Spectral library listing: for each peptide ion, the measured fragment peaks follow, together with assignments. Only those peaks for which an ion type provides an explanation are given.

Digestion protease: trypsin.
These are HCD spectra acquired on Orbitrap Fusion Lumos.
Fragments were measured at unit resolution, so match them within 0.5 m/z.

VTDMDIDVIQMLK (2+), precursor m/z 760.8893
(173.12 68) [a2]
(201.10 68) [b2]
(260.23 36) [y2]
(298.12 68) [b3-H2O]
(316.11 62) [b3]
(373.20 34) [y3-H2O]
(391.26 42) [y3]
(429.21 39) [b4-H2O]
(519.23 74) [y4]
(632.47 72) [y5]
(633.41 32) [y5 13C]
(731.46 38) [y6]
(846.52 91) [y7]
(847.48 51) [y7 13C]
(959.57 67) [y8]
(1074.60 75) [y9]
(1075.62 49) [y9 13C]
(1205.67 46) [y10]
(1320.81 100) [y11]
(1321.64 35) [y11 13C]
Confidence: confident, 99%

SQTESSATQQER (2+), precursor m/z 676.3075
(175.06 6) [y1]
(188.19 3) [a2]
(199.14 4) [b2-NH3]
(216.07 37) [b2]
(299.14 9) [b3-H2O]
(304.19 6) [y2]
(317.19 10) [b3]
(415.25 3) [y3-NH3]
(428.23 8) [b4-H2O]
(432.23 8) [y3]
(515.34 3) [b5-H2O]
(543.23 3) [y4-NH3]
(661.38 24) [y5]
(662.41 8) [y5 13C]
(667.50 11) [precursor-H2O++]
(715.39 2) [y6-NH3]
(732.42 29) [y6]
(733.29 8) [y6 13C]
(801.36 2) [y7-H2O]
(819.45 32) [y7]
(820.40 11) [y7 13C]
(888.50 4) [y8-H2O]
(889.45 5) [y8-NH3]
(906.48 74) [y8]
(907.52 26) [y8 13C]
(1017.53 6) [y9-H2O]
(1035.54 44) [y9]
(1036.51 19) [y9 13C]
(1118.50 7) [y10-H2O]
(1136.56 100) [y10]
(1137.55 47) [y10 13C]
Confidence: confident, 99%

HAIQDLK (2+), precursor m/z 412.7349
(181.13 24) [a2]
(209.14 71) [b2]
(225.64 9) [b4++]
(242.23 11) [y2-H2O]
(260.21 65) [y2]
(294.26 2) [a3]
(304.24 17) [b3-H2O]
(322.23 26) [b3]
(357.22 15) [y3-H2O]
(375.25 11) [y3]
(422.31 2) [a4]
(450.27 16) [b4]
(451.27 5) [b4 13C]
(485.35 3) [y4-H2O]
(486.33 7) [y4-NH3]
(503.31 8) [y4]
(504.30 3) [y4 13C]
(537.35 2) [a5]
(547.32 12) [b5-H2O]
(565.33 100) [b5]
(566.30 35) [b5 13C]
(616.42 26) [y5]
(617.41 10) [y5 13C]
(650.39 7) [a6]
(678.39 10) [b6]
(679.36 4) [b6 13C]
(687.49 36) [y6]
(688.44 16) [y6 13C]
Confidence: confident, 99%